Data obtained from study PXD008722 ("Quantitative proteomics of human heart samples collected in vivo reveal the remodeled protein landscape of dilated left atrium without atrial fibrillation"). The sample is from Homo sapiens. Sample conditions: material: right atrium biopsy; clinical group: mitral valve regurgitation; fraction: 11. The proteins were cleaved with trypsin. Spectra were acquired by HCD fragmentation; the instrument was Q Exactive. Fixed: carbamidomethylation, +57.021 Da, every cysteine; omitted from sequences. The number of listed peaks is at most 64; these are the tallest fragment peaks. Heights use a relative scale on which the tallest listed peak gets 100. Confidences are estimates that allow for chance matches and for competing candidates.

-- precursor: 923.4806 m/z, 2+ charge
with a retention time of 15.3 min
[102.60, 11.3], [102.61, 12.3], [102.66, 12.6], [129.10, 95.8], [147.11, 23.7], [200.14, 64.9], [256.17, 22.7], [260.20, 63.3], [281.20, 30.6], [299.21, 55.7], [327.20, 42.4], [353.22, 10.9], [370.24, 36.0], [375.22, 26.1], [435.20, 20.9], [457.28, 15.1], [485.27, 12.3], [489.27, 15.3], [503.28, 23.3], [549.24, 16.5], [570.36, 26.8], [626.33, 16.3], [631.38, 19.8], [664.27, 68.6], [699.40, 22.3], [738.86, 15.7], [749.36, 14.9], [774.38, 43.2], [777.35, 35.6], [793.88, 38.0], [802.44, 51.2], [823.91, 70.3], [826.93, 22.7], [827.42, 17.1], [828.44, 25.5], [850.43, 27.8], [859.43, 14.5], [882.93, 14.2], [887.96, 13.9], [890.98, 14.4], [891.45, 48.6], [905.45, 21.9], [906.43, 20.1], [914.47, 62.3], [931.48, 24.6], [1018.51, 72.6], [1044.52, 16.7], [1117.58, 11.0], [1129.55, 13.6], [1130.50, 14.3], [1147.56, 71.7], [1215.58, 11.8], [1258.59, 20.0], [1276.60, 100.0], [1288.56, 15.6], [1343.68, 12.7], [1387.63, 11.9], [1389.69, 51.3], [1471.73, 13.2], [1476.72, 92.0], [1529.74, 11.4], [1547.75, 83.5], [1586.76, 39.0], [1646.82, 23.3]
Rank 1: AKVASLEESEGNKQDLK (very strong, 99%)
Monoisotopic mass: 1844.9480 Da | Share of listed intensity explained: 75% | Bond coverage: 15 of 16 | Protein match: Cytoskeleton-associated protein 4 (CKAP4, Q07065) | Residues: 271-287 | Taxon: Homo sapiens | Measured neutral mass: 1844.947 Da
Explained peaks: 129.10: y1-H2O, 147.11: y1, 200.14: b2, 260.20: y2, 281.20: b3-H2O, 299.21: b3, 353.22: b4-NH3, 370.24: b4, 375.22: y3, 457.28: b5, 485.27: y4-H2O, 503.28: y4, 570.36: b6, 631.38: y5, 699.40: b7, 738.86: y13²⁺, 774.38: y14²⁺, 793.88: b15²⁺, 802.44: y7, 823.91: y15²⁺, 828.44: b8, 850.43: b16²⁺, 887.96: y16²⁺, 914.47: precursor-H2O²⁺, 931.48: y8, 1018.51: y9, 1044.52: b10, 1129.55: y10-H2O, 1147.56: y10, 1215.58: b12, 1258.59: y11-H2O, 1276.60: y11, 1343.68: b13, 1389.69: y12, 1471.73: b14, 1476.72: y13, 1529.74: y14-H2O, 1547.75: y14, 1586.76: b15, 1646.82: y15